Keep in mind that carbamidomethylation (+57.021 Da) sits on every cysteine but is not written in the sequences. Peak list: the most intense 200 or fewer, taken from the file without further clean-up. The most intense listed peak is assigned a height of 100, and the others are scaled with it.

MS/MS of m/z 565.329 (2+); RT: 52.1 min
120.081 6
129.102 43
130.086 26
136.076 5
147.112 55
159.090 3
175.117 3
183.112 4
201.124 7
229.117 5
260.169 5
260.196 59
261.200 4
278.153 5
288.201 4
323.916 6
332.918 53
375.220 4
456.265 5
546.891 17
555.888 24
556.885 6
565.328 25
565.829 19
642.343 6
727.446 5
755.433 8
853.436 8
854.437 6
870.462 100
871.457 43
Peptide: RLWWLDLK - very strong
Modified residues: none; Elemental formula: C56H84N14O11; Calculated monoisotopic mass: 1128.6444 Da; Bond coverage: 5 of 7; Species: Homo sapiens; Residues whose order the peaks leave open: R1-W3
What each peak is: 870.462 (b6); 260.196 (y2); 147.112 (y1); 129.102 (y1-H2O); 130.086 (y1-NH3); 565.328 (p(2+)); 565.829 (p(2+) iso1); 853.436 (b6-NH3); 755.433 (b5); 201.124 (LD-CO internal); 854.437 (b6-NH3 iso1); 642.343 (b4); 229.117 (LD internal); 456.265 (b3); 375.220 (y3); 261.200 (y2 iso1); 159.090 (Imm-W)

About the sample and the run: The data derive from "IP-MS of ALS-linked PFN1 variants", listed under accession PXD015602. The sample originates from Homo sapiens. Experimental condition: extract: immunoprecipitation of PFN1; genotype: wild-type PFN1. Peptides were generated by digestion with trypsin. Run on Q Exactive, fragmented with HCD.